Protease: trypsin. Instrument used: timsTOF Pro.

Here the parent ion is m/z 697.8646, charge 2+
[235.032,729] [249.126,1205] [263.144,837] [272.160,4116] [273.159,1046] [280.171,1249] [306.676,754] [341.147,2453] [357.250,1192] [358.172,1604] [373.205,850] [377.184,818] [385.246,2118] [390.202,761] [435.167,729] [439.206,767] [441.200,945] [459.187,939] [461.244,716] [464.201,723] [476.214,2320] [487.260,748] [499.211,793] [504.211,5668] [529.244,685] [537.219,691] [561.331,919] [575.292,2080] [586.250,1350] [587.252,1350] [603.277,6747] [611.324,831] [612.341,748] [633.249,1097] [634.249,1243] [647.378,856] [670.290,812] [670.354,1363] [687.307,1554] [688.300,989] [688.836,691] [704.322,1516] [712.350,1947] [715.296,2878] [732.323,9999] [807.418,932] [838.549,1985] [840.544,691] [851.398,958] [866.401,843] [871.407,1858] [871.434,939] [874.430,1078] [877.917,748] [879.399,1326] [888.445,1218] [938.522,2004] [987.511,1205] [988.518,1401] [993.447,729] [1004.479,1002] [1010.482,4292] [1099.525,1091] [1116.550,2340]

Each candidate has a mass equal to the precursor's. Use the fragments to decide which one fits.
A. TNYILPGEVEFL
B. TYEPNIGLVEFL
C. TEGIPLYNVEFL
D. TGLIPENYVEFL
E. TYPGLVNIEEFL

D, that is, TGLIPENYVEFL. Matches (b and y ions) = 3 for A, 3 for B, 3 for C, 7 for D and 2 for E.

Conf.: very high
Assignments: 732.323 = int. PENYVE | 603.277 = int. PENYV | 504.211 = int. PENY | 1010.482 = y8 | 272.160 = b3 | 341.147 = int. PEN | 1116.550 = b10 | 385.246 = b4 | 871.407 = b8-NH3 | 988.518 = b9 M+1 | 670.354 = y5 | 888.445 = b8 | 987.511 = b9 | 357.250 = a4 | 1099.525 = b10-NH3 | 377.184 = int. NYV | 390.202 = y3-H2O | 993.447 = y8-NH3